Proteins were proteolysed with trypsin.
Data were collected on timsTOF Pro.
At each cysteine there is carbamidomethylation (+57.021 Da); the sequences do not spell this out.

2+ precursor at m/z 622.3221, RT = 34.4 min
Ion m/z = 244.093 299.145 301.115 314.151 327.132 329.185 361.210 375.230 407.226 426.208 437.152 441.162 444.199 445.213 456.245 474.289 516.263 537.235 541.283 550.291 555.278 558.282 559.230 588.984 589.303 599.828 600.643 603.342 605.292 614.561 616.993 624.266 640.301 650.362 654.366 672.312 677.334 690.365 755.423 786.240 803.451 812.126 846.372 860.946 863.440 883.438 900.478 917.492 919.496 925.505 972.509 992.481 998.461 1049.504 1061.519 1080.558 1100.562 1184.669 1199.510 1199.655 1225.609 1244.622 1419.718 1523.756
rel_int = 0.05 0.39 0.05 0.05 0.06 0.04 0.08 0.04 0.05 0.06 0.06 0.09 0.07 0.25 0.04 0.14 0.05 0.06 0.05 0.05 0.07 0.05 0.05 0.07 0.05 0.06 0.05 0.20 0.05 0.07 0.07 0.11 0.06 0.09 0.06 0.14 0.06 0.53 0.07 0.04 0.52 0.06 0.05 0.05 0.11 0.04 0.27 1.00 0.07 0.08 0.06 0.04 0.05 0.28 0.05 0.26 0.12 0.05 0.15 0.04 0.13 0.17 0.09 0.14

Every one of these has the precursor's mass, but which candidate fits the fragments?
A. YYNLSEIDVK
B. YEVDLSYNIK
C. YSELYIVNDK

Select A (YYNLSEIDVK). How many b and y ions does each candidate match? 9 for A, 1 for B and 1 for C.

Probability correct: 0.90
Peak identities: 361.210 -> y3 | 474.289 -> y4 | 603.342 -> y5 | 690.365 -> y6 | 803.451 -> y7 | 917.492 -> y8 | 1080.558 -> y9 | 327.132 -> b2 | 998.461 -> b8 | 900.478 -> y8-NH3 | 537.235 -> b4-NH3 | 624.266 -> b5-NH3 | 299.145 -> a2